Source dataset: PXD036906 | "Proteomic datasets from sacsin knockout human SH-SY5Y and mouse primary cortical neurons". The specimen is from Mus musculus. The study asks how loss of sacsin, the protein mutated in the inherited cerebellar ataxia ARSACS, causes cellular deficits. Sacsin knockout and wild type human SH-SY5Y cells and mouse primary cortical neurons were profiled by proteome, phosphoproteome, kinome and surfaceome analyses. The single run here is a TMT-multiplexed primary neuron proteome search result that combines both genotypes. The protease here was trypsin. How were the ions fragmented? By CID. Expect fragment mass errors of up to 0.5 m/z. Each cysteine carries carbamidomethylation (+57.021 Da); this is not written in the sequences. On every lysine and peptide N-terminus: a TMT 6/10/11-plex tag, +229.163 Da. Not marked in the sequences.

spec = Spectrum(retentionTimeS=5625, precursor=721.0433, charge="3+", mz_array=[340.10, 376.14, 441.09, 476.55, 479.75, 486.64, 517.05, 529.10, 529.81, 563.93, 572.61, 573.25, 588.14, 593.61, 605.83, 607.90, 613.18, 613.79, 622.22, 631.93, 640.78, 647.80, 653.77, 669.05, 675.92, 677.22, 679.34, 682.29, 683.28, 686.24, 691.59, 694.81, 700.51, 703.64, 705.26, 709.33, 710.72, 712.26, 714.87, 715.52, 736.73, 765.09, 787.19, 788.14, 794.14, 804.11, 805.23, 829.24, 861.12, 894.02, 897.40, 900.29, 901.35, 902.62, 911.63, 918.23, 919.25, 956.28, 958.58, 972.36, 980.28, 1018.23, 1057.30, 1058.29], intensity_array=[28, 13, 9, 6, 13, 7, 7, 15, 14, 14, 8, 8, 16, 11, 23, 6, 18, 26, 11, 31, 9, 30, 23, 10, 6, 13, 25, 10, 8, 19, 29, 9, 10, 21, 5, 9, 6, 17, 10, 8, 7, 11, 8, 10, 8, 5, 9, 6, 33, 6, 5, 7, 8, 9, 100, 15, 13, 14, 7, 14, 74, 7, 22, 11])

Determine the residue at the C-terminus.
Alanine, i.e. A.

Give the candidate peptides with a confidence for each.
LGCEVLGVSVDSQFTHLA (very high)

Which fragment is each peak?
[(340.10, "y3+"), (441.09, "y4+"), (572.61, "b9++"), (588.14, "y5+"), (736.73, "y14++"), (787.19, "b13++"), (788.14, "b5+"), (861.12, "b14++"), (900.29, "y8-H2O+"), (911.63, "b15++"), (918.23, "y8+"), (958.58, "b7+"), (980.28, "b16++"), (1057.30, "b8+"), (1058.29, "b8+ M+1")]

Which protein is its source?
Peroxiredoxin-2 (Prdx2, Q61171), residues 68 to 85.

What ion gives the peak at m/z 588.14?
m/z 588.14 is y5+: the last 5 residues (FTHLA), charge 1+.

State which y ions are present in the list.
y3, y4, y5, y8 and y14.